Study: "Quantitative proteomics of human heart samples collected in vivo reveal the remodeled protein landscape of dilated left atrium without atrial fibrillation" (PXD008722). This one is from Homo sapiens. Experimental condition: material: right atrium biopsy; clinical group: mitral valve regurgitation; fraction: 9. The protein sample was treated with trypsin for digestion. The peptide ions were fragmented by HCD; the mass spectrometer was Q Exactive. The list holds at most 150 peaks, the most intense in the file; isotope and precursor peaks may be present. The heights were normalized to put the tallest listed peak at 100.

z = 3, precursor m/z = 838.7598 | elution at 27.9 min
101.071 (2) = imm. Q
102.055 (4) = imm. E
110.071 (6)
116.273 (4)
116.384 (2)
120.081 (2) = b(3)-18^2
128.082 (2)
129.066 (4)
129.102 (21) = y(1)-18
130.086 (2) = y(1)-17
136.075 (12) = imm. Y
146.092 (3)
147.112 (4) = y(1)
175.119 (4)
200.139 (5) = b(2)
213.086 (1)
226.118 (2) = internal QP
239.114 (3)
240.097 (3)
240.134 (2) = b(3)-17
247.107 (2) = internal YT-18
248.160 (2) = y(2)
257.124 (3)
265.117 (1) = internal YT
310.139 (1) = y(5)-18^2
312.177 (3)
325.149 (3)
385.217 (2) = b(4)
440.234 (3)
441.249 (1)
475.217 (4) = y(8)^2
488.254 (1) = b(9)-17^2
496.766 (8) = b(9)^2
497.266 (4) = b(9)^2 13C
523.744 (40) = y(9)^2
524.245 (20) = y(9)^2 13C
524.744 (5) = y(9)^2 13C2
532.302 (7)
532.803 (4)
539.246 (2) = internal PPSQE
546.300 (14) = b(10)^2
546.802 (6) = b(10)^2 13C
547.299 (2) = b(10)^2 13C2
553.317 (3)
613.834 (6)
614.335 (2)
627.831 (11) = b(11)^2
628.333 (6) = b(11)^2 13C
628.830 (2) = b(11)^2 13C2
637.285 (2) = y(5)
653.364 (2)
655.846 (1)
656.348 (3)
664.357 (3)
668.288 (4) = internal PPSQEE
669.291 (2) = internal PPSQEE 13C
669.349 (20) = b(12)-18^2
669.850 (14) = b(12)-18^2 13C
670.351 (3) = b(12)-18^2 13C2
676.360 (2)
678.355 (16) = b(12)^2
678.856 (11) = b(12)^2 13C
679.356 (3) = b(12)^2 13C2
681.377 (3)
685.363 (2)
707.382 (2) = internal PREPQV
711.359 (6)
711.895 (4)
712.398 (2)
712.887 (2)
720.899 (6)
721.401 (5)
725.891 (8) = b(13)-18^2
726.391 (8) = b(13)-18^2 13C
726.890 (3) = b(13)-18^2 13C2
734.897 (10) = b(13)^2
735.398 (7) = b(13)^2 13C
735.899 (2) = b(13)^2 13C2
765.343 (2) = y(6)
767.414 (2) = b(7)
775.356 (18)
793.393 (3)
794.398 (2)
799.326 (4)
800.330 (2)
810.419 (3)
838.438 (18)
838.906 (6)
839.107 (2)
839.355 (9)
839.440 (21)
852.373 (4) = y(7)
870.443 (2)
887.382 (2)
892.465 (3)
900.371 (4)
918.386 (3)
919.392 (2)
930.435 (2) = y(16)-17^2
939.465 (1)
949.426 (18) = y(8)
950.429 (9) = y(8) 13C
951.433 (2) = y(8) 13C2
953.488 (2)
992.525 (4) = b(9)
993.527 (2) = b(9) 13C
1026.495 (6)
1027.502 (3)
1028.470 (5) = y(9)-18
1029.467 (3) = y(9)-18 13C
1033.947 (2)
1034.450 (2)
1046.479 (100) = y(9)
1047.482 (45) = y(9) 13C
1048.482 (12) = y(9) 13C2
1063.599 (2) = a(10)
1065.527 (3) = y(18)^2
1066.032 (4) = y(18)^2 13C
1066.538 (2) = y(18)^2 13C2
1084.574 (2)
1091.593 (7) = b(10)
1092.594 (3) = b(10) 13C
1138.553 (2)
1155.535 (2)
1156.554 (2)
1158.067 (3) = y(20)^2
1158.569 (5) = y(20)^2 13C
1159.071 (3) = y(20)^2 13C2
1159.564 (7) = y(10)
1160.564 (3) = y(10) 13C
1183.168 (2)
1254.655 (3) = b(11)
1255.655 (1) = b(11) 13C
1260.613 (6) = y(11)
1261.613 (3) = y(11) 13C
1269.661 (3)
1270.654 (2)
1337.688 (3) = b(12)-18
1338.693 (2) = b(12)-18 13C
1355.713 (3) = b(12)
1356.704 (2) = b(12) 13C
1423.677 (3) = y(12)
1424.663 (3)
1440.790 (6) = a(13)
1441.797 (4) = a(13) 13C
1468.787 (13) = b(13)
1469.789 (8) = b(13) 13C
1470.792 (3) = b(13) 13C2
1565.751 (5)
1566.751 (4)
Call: AKGQPREPQVYTLPPSQEEMTK
Match confidence: 99%
PTMs: none | Chemical formula: C109H176N30O36S | Precursor mass error: -0.3 ppm | Share of listed intensity explained: 71% | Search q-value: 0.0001 | Species: Homo sapiens